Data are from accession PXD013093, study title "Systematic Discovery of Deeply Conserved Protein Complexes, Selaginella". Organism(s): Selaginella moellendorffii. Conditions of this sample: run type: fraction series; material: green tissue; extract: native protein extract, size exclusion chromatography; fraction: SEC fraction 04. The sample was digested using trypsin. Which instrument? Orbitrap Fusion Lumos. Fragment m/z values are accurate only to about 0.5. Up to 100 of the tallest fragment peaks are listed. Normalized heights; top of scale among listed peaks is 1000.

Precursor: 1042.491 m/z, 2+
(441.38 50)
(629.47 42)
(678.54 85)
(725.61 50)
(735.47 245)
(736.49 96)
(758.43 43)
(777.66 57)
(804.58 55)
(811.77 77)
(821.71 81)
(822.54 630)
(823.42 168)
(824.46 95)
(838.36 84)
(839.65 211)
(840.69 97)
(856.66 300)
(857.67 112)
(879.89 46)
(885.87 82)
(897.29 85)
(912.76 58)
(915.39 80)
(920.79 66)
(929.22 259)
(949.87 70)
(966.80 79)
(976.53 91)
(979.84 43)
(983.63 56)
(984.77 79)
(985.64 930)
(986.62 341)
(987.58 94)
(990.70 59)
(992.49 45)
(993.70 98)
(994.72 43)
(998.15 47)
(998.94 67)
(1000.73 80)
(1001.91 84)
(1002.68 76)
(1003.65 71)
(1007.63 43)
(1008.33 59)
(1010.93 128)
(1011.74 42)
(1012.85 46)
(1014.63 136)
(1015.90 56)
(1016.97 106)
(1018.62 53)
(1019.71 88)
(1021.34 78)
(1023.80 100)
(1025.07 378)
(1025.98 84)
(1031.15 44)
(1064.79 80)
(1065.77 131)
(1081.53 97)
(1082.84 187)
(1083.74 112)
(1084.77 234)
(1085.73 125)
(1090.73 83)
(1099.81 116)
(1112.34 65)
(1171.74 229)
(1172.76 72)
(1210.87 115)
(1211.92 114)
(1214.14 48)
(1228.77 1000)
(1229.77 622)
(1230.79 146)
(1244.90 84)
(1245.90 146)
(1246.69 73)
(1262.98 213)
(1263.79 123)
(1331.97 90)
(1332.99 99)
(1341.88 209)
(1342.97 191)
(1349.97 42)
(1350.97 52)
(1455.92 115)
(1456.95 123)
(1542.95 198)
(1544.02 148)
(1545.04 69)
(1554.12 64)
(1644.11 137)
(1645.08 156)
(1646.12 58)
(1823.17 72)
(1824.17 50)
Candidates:
- VQNVTSNIGSVYSGM[+15.9949]GPDSR (confidence 0.99)
Modifications: oxidation on M15; Calculated monoisotopic mass: 2082.9640 Da; Explained intensity: 66%; Backbone bonds with an ion: 14 of 19; Protein: Proteasome subunit alpha type (SELMODRAFT_177615, D8S7M6); Location: 63-82; Organism: Selaginella moellendorffii; Observed mass: 2082.967 Da
Fragment ions: b4 at 441.38, b6 at 629.47, y6 at 678.54, b7-18 at 725.61, y7 at 735.47, y7 isotope at 736.49, y8-18 at 804.58, y8 at 822.54, y8 isotope at 823.42, b8-17 at 839.65, b8-17 isotope at 840.69, b8 at 856.66, b8 isotope at 857.67, y18^2 at 929.22, b10-17 at 983.63, y9 at 985.64, y9 isotope at 986.62, b10 at 1000.73, b11-17 at 1082.84, b11-17 isotope at 1083.74, y10 at 1084.77, y10 isotope at 1085.73, b11 at 1099.81, y11 at 1171.74, y11 isotope at 1172.76, y12 at 1228.77, y12 isotope at 1229.77, b12-18 at 1244.90, b12-17 at 1245.90, b12 at 1262.98, b12 isotope at 1263.79, b13-18 at 1331.97, b13-17 at 1332.99, y13 at 1341.88, y13 isotope at 1342.97, b13 at 1349.97, y14 at 1455.92, y14 isotope at 1456.95, y15 at 1542.95, y15 isotope at 1544.02, b15 at 1554.12, y16 at 1644.11, y16 isotope at 1645.08, b18 at 1823.17, b18 isotope at 1824.17